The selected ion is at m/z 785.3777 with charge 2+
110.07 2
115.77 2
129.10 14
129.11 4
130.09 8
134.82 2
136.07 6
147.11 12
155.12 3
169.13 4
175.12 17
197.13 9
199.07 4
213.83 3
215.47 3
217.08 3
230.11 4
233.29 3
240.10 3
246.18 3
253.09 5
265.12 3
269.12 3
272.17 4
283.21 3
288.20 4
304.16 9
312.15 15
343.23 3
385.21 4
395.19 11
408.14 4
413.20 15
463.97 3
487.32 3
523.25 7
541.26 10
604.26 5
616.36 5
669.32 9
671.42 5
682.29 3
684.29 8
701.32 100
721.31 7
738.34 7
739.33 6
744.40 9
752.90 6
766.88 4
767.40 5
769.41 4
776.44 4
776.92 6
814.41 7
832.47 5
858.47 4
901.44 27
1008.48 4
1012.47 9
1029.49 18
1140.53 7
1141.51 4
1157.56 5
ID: [Delta:H(2)C(2)]-LGDTQQSIPGNEER, probability 90%
Calculated mass: 1568.7431 Da
Share of listed intensity explained: 64%
Backbone bonds with an ion: 10 of 13
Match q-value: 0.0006
Observed mass: 1568.741 Da
Annotation: y6 at 701.32, y8 at 901.44, y9 at 1029.49, y1 at 175.12, b4 at 413.20, b3 at 312.15, b4-H2O at 395.19, b5 at 541.26, b2 at 197.13, y2 at 304.16, b6 at 669.32, y9-NH3 at 1012.47, y6-NH3 at 684.29, b5-H2O at 523.25, b7-H2O at 738.34, y7 at 814.41, y10-NH3 at 1140.53, b7-NH3 at 739.33, y10 at 1157.56, y5 at 604.26, a2 at 169.13, a4 at 385.21, int(TQ) at 230.11, int(PGN) at 269.12

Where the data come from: The peptides result from digestion with trypsin. Spectra were acquired by HCD fragmentation; the instrument was Orbitrap Fusion Lumos.